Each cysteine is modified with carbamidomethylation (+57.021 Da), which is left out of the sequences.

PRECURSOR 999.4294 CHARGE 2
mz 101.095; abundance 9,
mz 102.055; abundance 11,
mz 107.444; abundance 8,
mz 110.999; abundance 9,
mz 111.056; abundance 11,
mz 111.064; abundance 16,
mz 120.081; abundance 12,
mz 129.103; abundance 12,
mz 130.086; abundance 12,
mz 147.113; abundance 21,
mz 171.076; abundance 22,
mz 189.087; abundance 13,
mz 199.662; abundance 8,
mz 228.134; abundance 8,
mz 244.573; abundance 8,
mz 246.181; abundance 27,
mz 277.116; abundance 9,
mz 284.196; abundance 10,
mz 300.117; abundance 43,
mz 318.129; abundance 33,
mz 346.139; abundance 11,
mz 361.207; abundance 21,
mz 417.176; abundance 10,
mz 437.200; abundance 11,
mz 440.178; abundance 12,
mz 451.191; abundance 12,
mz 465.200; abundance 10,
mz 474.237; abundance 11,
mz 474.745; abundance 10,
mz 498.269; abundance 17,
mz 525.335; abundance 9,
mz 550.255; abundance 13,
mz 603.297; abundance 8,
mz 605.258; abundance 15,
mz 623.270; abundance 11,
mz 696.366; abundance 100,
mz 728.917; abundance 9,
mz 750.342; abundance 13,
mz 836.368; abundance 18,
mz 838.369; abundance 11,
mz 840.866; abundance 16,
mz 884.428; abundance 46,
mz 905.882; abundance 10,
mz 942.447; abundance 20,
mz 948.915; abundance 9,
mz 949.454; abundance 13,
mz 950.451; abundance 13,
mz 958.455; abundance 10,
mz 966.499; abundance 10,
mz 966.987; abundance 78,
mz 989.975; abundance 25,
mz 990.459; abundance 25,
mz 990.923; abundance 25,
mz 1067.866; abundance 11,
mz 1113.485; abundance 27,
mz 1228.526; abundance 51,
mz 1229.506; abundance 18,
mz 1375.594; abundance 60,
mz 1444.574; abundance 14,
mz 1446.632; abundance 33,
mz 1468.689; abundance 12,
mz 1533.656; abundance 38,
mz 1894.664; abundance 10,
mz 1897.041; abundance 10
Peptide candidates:
* TSEFSAFDNDGMPTHDVK 99%
Elemental formula: C85H124N22O32S; Monoisotopic mass: 1996.8473 Da; Explained intensity: 56%; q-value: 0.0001; Neutral mass: 1996.844 Da; Residues the ladder does not order: T1-S2, D8-D10, G11-M12, P13-T14
Labelled peaks:
ion	m/z
immonium E	102.055
immonium F	120.081
y1-H2O+	129.103
y1-NH3+	130.086
y1+	147.113
b2-H2O+	171.076
b2+	189.087
y2+	246.181
int. EF	277.116
b3-H2O+	300.117
b3+	318.129
y3+	361.207
a4+	437.200
int. PTHD	451.191
b4+	465.200
y4+	498.269
b6-H2O+	605.258
b6+	623.270
y6+	696.366
y15++	840.866
y8+	884.428
precursor-NH3++	990.923
y11+	1228.526
y12+	1375.594
y13+	1446.632
y14+	1533.656

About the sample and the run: Organism of origin: Marchantia polymorpha. Conditions of this sample: run type: fraction series; material: thallus with rhizoids; pooled conditions: Tak-1, Tak-2, Mpfer-1, Mpmri-1; extract: strong cation exchange fractionation; fraction: SCX fraction 7. The peptides come from proteins digested with trypsin. Spectra were acquired by HCD fragmentation; the instrument was Q Exactive Plus.